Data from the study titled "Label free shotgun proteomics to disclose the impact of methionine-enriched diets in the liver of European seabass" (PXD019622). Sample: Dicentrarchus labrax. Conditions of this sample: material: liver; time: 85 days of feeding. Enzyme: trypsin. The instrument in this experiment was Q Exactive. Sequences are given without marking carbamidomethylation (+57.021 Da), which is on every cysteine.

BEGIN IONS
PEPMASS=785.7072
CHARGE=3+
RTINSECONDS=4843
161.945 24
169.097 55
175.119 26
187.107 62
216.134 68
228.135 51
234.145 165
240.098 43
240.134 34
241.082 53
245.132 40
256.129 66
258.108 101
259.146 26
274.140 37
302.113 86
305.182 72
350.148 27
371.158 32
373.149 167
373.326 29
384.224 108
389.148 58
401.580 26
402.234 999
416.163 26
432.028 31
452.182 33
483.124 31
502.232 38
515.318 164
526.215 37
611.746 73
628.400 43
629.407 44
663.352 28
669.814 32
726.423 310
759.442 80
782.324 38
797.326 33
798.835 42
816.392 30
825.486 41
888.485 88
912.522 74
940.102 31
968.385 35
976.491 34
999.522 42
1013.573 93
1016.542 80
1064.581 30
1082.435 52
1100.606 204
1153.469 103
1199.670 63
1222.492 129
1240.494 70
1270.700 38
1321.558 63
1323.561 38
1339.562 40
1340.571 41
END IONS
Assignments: 234.145: y2, 305.182: y3, 402.234: y4, 515.318: y5, 628.400: y6, 759.442: y7, 888.485: y8, 1016.542: y9, 782.324: b8, 968.385: b10, 1082.435: b12, 1153.469: b13, 1240.494: b14, 1339.562: b15, 798.835: b17++, 216.134: y2-H2O, 384.224: y4-H2O, 999.522: y9-NH3, 1222.492: b14-H2O, 611.746: b14-H2O++, 1321.558: b15-H2O, 169.097: PA internal, 187.107: SV internal, 228.135: VQ internal, 240.098: QE-H2O internal, 245.132: ML internal, 256.129: PAS internal, 258.108: QE internal, 389.148: QEM internal, 502.232: QEML internal, 1340.571: b15 isotope
Top candidate: NGPGFHGDGEGGASVQEMLIPASK
Confidence: 99%
Mods: none
Precursor mass error: +1.6 ppm
Matched intensity: 63%
Backbone bonds with an ion: 13 of 23
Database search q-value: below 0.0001
Source protein: K Homology domain-containing protein (LOC127365047, A0A8P4KDA3)
Taxon: Dicentrarchus labrax